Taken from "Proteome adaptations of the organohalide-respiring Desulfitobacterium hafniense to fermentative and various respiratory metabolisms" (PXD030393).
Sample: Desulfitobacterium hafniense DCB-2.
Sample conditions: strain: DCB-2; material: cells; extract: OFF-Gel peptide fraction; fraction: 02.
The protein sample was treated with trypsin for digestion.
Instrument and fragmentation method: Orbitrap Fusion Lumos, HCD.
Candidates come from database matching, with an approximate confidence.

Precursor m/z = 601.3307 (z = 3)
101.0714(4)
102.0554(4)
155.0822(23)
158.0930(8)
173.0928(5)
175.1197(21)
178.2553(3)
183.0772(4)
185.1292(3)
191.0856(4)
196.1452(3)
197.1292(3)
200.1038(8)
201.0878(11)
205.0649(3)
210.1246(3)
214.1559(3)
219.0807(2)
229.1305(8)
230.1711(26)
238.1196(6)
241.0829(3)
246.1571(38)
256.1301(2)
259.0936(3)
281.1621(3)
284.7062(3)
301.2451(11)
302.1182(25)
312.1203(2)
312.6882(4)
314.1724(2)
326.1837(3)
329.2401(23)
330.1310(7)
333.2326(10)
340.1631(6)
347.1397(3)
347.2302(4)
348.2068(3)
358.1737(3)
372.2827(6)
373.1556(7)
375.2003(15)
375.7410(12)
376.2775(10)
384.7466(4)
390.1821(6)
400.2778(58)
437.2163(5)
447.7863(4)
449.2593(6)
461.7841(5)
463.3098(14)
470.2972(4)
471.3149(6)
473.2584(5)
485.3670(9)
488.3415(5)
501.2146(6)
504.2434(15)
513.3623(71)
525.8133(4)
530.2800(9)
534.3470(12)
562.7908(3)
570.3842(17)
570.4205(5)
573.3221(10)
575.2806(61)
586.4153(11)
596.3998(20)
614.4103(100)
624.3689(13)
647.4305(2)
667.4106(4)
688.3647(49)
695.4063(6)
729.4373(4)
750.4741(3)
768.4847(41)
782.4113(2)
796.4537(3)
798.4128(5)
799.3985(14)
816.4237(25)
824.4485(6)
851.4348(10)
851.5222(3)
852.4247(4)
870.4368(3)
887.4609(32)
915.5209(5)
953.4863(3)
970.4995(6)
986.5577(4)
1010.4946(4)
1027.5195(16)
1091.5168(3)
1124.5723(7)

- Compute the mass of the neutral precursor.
  Taking the proton mass 1.00728 off the m/z and then multiplying by 3 gives 1800.970 Da.

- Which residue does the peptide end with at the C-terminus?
  Arginine (R).

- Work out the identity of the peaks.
  175.1197 [y1+] | 246.1571 [y2+] | 375.2003 [y3+] | 504.2434 [y4+] | 575.2806 [y5+] | 688.3647 [y6+] | 816.4237 [y7+] | 887.4609 [y8+] | 1091.5168 [y10+] | 329.2401 [b1+] | 400.2778 [b2+] | 513.3623 [b3+] | 614.4103 [b4+] | 768.4847 [b6+] | 915.5209 [b7+] | 986.5577 [b8+] | 158.0930 [y1-NH3+] | 229.1305 [y2-NH3+] | 358.1737 [y3-NH3+] | 798.4128 [y7-H2O+] | 799.3985 [y7-NH3+] | 870.4368 [y8-NH3+] | 970.4995 [y9-CH4SO+] | 1027.5195 [y10-CH4SO+] | 1124.5723 [y11-CH4SO+] | 596.3998 [b4-H2O+] | 750.4741 [b6-H2O+] | 851.5222 [b7-CH4SO+] | 301.2451 [a1+] | 372.2827 [a2+] | 485.3670 [a3+] | 586.4153 [a4+] | 155.0822 [int(PG)] | 173.0928 [int(AE-CO)] | 183.0772 [int(AE-H2O)] | 185.1292 [int(AL)] | 191.0856 [int(M(ox)A-CO)] | 200.1038 [int(AQ)] | 201.0878 [int(AE)] | 205.0649 [int(GM(ox))] | 219.0807 [int(M(ox)A)] | 238.1196 [int(TPG-H2O)] | 241.0829 [int(EE-H2O)] | 256.1301 [int(TPG)] | 259.0936 [int(EE)] | 302.1182 [int(PGM(ox))] | 312.1203 [int(AEE-H2O)] | 314.1724 [int(IAE)] | 330.1310 [int(AEE)] | 347.1397 [int(M(ox)AQ)] | 373.1556 [int(PGM(ox)A)] | 501.2146 [int(PGM(ox)AQ)] | 101.0714 [Q immonium] | 102.0554 [E immonium] | 230.1711 [tag ion]

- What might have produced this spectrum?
  (tmt)-VALTPGM(ox)AQIAEEAR (prob. 0.99)

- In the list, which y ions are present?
  y1, y2, y3, y4, y5, y6, y7, y8 and y10.